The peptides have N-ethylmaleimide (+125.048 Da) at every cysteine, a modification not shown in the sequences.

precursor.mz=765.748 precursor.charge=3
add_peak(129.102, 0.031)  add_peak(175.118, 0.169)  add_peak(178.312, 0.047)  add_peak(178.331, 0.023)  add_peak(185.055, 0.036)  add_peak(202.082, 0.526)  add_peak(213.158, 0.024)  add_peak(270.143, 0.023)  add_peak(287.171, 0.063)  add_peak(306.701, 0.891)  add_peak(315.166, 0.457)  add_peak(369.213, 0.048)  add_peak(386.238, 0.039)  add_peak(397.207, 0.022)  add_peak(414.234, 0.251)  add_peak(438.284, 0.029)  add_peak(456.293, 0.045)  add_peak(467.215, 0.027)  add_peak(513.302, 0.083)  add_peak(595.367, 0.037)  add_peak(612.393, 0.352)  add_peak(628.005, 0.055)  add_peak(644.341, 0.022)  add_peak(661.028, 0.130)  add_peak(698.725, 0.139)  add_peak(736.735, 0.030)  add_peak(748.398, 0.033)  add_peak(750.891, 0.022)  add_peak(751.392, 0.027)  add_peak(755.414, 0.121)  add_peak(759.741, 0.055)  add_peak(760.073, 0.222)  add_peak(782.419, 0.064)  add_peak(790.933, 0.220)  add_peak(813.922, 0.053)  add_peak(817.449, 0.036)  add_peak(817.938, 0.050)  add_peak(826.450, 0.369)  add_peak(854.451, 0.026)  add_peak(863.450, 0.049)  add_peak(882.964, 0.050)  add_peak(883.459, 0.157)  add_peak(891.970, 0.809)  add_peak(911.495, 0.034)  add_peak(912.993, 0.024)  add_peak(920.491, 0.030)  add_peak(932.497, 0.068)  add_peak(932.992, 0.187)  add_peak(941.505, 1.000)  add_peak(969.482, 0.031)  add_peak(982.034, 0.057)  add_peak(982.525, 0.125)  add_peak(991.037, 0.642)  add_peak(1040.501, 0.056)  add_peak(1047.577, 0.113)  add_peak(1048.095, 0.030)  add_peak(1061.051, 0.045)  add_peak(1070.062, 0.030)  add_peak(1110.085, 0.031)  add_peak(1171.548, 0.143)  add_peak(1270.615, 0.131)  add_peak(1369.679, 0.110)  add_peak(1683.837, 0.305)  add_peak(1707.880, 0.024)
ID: SNIVVMAATNRPNSIDPALRR
How sure: probable
Mods: none; Formula: C96H167N33O30S; Calculated monoisotopic mass: 2294.2277 Da; Share of listed intensity explained: 87%; Backbone bonds with an ion: 10 of 20; Precursor neutral mass: 2294.222 Da
Annotated peaks:
ion	m/z
y1	175.118
y5	612.393
y5 2+	306.701
y13 2+	755.414
y14 2+	790.933
y15 2+	826.450
y16 2+	891.970
y17 2+	941.505
y18 2+	991.037
y18 3+	661.028
y19 2+	1047.577
y19 3+	698.725
y20 3+	736.735
b2	202.082
b3	315.166
b4	414.234
b5	513.302
b6	644.341
b16	1683.837
y5-NH3	595.367
y14-NH3 2+	782.419
y15-H2O 2+	817.449
y15-NH3 2+	817.938
y16-H2O 2+	882.964
y16-NH3 2+	883.459
y17-H2O 2+	932.497
y17-NH3 2+	932.992
y18-H2O 2+	982.034
y18-NH3 2+	982.525
b2-NH3	185.055
b4-NH3	397.207
a3	287.171
a4	386.238
precursor-H2O 3+	759.741
precursor-NH3 3+	760.073
internal-IV	213.158
internal-PALR	438.284

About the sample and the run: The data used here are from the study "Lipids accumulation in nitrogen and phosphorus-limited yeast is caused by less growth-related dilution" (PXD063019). The study covers Yarrowia lipolytica and Rhodotorula toruloides. Recorded for this sample: strain: IFO0880; material: cells; method: label-free data-dependent acquisition, Orbitrap Fusion Lumos. Digestion was done with trypsin. The technique used to fragment the peptides was HCD.